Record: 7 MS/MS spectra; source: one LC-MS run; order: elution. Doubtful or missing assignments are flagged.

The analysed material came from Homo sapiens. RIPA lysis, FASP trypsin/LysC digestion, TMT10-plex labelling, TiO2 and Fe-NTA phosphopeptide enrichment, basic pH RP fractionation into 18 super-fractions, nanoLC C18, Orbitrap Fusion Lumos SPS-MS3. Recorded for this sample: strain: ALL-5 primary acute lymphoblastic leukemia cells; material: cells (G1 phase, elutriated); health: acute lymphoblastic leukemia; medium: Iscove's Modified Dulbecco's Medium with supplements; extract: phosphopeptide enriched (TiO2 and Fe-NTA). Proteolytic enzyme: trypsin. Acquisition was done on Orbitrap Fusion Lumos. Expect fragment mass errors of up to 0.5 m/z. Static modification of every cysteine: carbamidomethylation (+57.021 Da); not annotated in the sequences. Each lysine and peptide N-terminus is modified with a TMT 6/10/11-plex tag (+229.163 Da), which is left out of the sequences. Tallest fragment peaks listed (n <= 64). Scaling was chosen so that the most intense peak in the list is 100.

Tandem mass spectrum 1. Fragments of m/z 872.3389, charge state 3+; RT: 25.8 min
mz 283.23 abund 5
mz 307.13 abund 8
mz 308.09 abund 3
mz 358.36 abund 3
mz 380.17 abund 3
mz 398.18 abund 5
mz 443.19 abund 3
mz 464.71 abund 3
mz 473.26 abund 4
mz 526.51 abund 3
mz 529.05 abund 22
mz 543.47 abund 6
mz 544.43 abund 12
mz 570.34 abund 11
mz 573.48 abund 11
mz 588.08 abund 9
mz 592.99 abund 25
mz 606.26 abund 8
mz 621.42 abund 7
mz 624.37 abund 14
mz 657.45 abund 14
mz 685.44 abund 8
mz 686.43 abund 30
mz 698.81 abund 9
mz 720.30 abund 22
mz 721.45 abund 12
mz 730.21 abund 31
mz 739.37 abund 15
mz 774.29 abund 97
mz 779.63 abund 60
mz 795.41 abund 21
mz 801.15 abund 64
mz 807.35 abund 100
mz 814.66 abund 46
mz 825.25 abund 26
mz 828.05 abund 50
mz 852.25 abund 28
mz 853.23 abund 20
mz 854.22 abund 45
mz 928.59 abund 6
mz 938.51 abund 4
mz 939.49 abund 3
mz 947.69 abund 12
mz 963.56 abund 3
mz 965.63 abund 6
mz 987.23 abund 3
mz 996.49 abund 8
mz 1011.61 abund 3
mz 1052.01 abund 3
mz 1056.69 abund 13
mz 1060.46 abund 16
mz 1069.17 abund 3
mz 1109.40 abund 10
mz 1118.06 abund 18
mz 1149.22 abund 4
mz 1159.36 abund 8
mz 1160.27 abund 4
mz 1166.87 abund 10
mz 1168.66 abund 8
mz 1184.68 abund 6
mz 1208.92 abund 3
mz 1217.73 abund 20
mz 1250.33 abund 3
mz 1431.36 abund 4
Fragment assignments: 283.23 (y2+), 398.18 (y3+), 624.37 (y5+), 739.37 (y6+), 1431.36 (y12+), 358.36 (b1+), 573.48 (b3+), 814.66 (b5+), 928.59 (b6+), 1056.69 (b7+), 529.05 (b7++), 1184.68 (b8+), 592.99 (b8++), 1109.40 (b17++), 1217.73 (b19++), 380.17 (y3-H2O+), 606.26 (y5-H2O+), 947.69 (b15-H3PO4++), 1060.46 (b17-H3PO4++), 1118.06 (b18-H3PO4++), 1168.66 (b19-H3PO4++)
Peptide call: QSQIQNQQGEDS[Phospho]GS[Phospho]DPEDTY (fairly confident, 90%)
Formula: C96[13C]4H154N27[15N]O50P2
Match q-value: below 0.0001
Precursor neutral mass: 2613.995 Da
Order not shown by the fragments: S2-Q3, I4-Q5, G9-S14, P16-E17

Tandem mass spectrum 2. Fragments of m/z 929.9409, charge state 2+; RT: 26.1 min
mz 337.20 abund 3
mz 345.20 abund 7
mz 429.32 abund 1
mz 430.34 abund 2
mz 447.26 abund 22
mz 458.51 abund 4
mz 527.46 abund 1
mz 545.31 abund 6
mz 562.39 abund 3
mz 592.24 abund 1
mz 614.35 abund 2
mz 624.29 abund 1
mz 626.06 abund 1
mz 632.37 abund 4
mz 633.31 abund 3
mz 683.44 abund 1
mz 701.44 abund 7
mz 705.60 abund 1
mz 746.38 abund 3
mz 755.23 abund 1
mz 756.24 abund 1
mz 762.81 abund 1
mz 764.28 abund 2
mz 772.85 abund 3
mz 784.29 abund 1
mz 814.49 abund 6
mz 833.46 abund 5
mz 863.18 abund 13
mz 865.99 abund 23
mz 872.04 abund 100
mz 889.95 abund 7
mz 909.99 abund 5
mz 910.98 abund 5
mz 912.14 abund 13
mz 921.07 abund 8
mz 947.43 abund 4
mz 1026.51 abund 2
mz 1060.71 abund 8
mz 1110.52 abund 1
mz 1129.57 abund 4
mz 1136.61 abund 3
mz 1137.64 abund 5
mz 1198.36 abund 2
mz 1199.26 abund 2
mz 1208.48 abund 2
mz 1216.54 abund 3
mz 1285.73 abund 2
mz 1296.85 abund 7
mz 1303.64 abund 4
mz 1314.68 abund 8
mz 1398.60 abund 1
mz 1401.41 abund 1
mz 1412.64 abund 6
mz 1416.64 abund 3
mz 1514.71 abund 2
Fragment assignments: 447.26 (y4+), 562.39 (y5+), 633.31 (y6+), 746.38 (y7+), 833.46 (y8+), 947.43 (y9+), 345.20 (b1+), 545.31 (b3+), 632.37 (b4+), 1026.51 (b7+), 1412.64 (b11+), 1129.57 (y11-H3PO4+), 1216.54 (y12-H3PO4+), 1303.64 (y13-H3PO4+), 1416.64 (y14-H3PO4+), 614.35 (b4-H2O+), 701.44 (b5-H3PO4+), 814.49 (b6-H3PO4+), 430.34 (a2+), 1314.68 (b11-H3PO4+ or y12+), 921.07 (precursor-H2O++)
Peptide call: DISSS[Phospho]LNSLADSNAR (leaning, 70%); DISS[Phospho]SLNSLADSNAR (doubtful, 15%); DIS[Phospho]SSLNSLADSNAR (doubtful, 10%)
Precursor neutral mass: 1857.867 Da

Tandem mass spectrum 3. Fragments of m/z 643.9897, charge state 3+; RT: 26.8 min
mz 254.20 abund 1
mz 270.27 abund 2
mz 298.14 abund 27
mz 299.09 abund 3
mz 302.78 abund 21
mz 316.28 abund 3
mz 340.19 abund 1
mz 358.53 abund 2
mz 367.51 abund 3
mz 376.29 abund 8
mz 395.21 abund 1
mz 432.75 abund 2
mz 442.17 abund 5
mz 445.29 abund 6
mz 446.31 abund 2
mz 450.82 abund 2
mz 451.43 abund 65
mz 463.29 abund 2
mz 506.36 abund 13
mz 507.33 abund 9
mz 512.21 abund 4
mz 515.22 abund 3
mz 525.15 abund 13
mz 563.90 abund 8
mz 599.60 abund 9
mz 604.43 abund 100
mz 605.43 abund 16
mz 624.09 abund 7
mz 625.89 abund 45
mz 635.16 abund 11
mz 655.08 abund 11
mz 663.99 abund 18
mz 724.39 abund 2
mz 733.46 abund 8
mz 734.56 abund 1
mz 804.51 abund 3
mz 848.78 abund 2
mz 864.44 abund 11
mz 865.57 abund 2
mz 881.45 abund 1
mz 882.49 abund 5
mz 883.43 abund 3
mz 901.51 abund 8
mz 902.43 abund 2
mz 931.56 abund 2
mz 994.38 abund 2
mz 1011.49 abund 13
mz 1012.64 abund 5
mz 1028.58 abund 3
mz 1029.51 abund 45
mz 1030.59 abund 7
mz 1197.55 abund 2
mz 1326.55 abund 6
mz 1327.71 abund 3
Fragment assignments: 376.29 (y1+), 507.33 (y2+), 604.43 (y3+), 302.78 (y3++), 733.46 (y4+), 804.51 (y5+), 901.51 (y6+), 451.43 (y6++), 525.15 (y7++), 724.39 (b4+), 882.49 (b6+), 1029.51 (b7+), 563.90 (b8++), 1197.55 (b9+), 599.60 (b9++), 1326.55 (b10+), 663.99 (b10++), 512.21 (b3-H3PO4+), 864.44 (b6-H2O+), 432.75 (b6-H2O++), 931.56 (b7-H3PO4+), 1011.49 (b7-H2O+), 506.36 (b7-H2O++), 1028.58 (b8-H3PO4+), 655.08 (b10-H2O++), 316.28 (a1+), 605.43 (y3+ iso1), 734.56 (y4+ iso1), 865.57 (b6-H2O+ iso1), 883.43 (b6+ iso1), 902.43 (y6+ iso1), 1012.64 (b7-H2O+ iso1), 1327.71 (b10+ iso1)
Peptide call: NS[Phospho]VNGTFPAEPMK (confident, 99%)
Formula: C76[13C]8H135N18[15N]2O27PS
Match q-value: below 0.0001
Precursor neutral mass: 1928.947 Da
Order not shown by the fragments: N1-N4, G5-T6

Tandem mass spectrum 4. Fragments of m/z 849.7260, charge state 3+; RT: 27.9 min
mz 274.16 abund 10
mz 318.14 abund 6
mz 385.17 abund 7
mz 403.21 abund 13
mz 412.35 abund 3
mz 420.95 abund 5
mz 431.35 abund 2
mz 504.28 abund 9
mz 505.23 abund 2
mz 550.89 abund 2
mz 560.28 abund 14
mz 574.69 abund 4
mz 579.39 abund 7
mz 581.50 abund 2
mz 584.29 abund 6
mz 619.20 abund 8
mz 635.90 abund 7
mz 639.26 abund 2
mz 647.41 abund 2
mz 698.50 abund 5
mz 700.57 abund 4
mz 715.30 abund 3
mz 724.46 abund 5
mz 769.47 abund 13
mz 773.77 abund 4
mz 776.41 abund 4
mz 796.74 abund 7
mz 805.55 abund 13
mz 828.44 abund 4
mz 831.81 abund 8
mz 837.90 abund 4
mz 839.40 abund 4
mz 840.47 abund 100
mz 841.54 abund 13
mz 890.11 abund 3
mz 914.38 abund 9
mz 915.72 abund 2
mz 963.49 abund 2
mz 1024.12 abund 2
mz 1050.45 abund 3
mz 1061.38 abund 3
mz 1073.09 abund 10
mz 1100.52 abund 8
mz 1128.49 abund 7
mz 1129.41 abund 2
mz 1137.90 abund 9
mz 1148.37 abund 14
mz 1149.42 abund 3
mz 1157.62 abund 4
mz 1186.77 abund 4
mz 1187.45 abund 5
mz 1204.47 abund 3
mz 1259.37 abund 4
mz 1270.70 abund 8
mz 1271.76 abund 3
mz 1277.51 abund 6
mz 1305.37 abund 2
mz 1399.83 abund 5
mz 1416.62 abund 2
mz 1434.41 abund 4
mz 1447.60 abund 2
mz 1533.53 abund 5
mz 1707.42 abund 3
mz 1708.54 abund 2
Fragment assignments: 274.16 (y2+), 403.21 (y3+), 504.28 (y4+), 619.20 (y5+), 914.38 (y7+), 1061.38 (y8+), 1148.37 (y9+), 574.69 (y9++), 1277.51 (y10+), 1447.60 (y12+), 724.46 (y12++), 890.11 (y15++), 584.29 (b4+), 698.50 (b5+), 769.47 (b6+), 840.47 (b7+), 1100.52 (b9+), 1157.62 (b10+), 579.39 (b10++), 1270.70 (b11+), 635.90 (b11++), 1399.83 (b12+), 700.57 (b12++), 1073.09 (b18++), 963.49 (y8-H3PO4+), 1050.45 (y9-H3PO4+), 715.30 (y12-H2O++), 805.55 (y14-H3PO4++), 1128.49 (b19-H2O++), 1137.90 (b19++ or b20-H3PO4++), 505.23 (y4+ iso1), 841.54 (b7+ iso1), 1149.42 (y9+ iso1), 1271.76 (b11+ iso1)
Peptide call: GSPLNAAPYGIESM[Oxidation]S[Phospho]QDTEVR (confident, 98%)
Formula: C101[13C]4H169N27[15N]O41PS
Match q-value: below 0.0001
Precursor neutral mass: 2546.156 Da
Order not shown by the fragments: G1-L4, P8-Y9, S15-Q16, V20-R21

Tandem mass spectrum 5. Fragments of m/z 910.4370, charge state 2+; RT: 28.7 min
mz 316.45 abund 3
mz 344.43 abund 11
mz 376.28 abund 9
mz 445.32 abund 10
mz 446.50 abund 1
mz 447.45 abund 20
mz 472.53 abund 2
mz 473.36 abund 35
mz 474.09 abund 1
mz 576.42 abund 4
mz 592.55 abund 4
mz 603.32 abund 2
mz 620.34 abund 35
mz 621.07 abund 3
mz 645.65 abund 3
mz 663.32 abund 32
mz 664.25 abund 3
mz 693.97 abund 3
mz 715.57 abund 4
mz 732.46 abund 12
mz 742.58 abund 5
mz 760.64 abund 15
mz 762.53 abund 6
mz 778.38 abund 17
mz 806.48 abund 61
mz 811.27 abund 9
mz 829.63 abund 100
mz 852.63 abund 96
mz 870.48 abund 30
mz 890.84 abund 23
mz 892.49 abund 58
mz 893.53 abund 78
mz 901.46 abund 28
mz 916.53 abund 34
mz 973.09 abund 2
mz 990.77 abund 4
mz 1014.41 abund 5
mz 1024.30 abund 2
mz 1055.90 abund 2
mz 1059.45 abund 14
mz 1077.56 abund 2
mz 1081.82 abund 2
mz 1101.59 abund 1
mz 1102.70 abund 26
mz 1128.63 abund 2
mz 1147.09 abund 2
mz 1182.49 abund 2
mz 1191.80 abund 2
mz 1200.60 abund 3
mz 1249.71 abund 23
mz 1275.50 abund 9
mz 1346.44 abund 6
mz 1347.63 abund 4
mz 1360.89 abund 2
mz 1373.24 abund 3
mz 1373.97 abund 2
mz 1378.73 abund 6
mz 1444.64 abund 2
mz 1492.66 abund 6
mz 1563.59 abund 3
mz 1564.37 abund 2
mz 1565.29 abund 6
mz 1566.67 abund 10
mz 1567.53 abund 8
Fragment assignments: 376.28 (y1+), 447.45 (y2+), 576.42 (y3+), 663.32 (y4+), 1014.41 (y7+), 1200.60 (y8+), 344.43 (b1+), 473.36 (b2+), 620.34 (b3+), 806.48 (b4+), 893.53 (b5+), 990.77 (b6+), 1444.64 (b10+), 645.65 (y4-H2O+), 732.46 (y5-H3PO4+), 829.63 (y6-H3PO4+), 916.53 (y7-H3PO4+), 1102.70 (y8-H3PO4+), 1182.49 (y8-H2O+), 1249.71 (y9-H3PO4+), 1378.73 (y10-H3PO4+), 603.32 (b3-NH3+), 1059.45 (b7-H3PO4+), 1275.50 (b9-H3PO4+), 316.45 (a1+), 445.32 (a2+), 592.55 (a3+), 778.38 (a4+), 901.46 (precursor-H2O++), 664.25 (y4+ iso1)
Peptide call: NEFWSPS[Phospho]SEAK (leaning, 65%); NEFWSPSS[Phospho]EAK (doubtful, 35%)
Precursor neutral mass: 1818.859 Da

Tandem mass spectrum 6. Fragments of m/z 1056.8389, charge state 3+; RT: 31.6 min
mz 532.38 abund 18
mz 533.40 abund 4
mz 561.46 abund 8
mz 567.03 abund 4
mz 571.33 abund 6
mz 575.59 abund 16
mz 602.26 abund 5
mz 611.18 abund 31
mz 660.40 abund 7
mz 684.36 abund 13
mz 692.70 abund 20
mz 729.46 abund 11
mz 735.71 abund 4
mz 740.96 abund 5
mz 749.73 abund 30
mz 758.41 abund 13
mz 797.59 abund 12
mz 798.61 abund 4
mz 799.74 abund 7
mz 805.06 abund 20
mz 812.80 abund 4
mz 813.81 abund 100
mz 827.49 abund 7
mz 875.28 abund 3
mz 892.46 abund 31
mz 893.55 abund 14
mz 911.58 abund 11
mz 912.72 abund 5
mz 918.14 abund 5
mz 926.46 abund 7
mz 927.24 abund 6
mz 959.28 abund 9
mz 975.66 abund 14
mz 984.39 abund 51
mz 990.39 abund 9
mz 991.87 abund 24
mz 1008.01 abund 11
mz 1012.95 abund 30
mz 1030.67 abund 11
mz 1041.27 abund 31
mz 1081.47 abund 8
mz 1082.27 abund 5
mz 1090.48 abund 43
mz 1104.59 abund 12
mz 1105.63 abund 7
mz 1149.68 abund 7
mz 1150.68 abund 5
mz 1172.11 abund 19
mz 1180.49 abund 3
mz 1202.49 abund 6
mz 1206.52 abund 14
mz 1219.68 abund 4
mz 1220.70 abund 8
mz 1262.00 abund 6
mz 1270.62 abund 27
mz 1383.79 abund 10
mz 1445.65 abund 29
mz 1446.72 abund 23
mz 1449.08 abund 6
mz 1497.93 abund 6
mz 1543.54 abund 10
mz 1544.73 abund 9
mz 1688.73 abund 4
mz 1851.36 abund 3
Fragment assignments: 532.38 (y4+), 660.40 (y5+), 990.39 (y7+), 1202.49 (y9+), 1446.72 (y11+), 571.33 (b3+), 797.59 (b5+), 911.58 (b6+), 1149.68 (b8+), 575.59 (b8++), 1220.70 (b9+), 611.18 (b9++), 692.70 (b10++), 1497.93 (b11+), 749.73 (b11++), 813.81 (b12++), 984.39 (b15++), 1090.48 (b17++), 729.46 (y6-H3PO4+), 892.46 (y7-H3PO4+), 1104.59 (y9-H3PO4+), 1219.68 (y10-H3PO4+), 1206.52 (b19-H3PO4++), 1270.62 (b20-H3PO4++), 1449.08 (b23-H3PO4++), 533.40 (y4+ iso1), 798.61 (b5+ iso1), 912.72 (b6+ iso1), 1105.63 (y9-H3PO4+ iso1), 1150.68 (b8+ iso1)
Peptide call: NLNIINTHAYNQPEDLVYS[Phospho]QPEMR (confident, 99%)
Formula: C132[13C]4H212N36[15N]O46PS
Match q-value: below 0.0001
Precursor neutral mass: 3167.495 Da
Order not shown by the fragments: N1-N3, T7-H8, E14-D15, L16-V17, Y18-S19, P21-R24

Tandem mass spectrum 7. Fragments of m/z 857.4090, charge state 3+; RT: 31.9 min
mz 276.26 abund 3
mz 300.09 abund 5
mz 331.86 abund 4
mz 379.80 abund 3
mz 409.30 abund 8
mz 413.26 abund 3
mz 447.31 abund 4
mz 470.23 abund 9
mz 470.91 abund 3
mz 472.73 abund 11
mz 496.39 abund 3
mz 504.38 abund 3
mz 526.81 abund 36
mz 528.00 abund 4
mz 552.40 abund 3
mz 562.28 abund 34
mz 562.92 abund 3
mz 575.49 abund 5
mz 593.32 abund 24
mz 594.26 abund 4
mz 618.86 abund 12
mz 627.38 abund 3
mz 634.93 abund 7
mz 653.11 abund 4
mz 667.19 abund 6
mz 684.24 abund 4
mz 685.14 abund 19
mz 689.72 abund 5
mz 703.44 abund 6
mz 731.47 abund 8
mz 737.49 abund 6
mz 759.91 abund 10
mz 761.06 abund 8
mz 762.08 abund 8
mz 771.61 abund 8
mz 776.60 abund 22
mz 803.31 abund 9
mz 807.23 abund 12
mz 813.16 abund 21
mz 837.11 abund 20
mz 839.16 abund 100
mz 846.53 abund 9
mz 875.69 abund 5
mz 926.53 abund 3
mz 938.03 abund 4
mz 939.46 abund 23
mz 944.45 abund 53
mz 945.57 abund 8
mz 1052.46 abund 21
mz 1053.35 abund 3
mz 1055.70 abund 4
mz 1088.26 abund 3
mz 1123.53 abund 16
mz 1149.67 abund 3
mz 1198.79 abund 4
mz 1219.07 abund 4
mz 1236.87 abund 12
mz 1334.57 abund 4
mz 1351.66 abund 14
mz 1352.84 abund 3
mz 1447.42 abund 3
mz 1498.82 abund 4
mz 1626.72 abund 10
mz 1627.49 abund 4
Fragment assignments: 409.30 (y3+), 496.39 (y4+), 593.32 (y5+), 944.45 (y8+), 472.73 (y8++), 1334.57 (y11+), 1447.42 (y12+), 759.91 (y13++), 562.28 (b4+), 776.60 (b6+), 939.46 (b7+), 470.23 (b7++), 1052.46 (b8+), 526.81 (b8++), 1123.53 (b9+), 1236.87 (b10+), 1351.66 (b11+), 1498.82 (b12+), 1626.72 (b13+), 1198.79 (b20++), 331.86 (y6-H3PO4++), 846.53 (y8-H3PO4+), 1149.67 (b20-H3PO4++), 447.31 (a3+), 618.86 (b10++ or y11-H3PO4++), 594.26 (y5+ iso1), 945.57 (y8+ iso1), 1053.35 (b8+ iso1), 1352.84 (b11+ iso1)
Peptide call: STGSVDYLALDFQPSS[Phospho]PSPHR (leaning, 70%); STGSVDYLALDFQPS[Phospho]SPSPHR (doubtful, 25%)
Precursor neutral mass: 2569.205 Da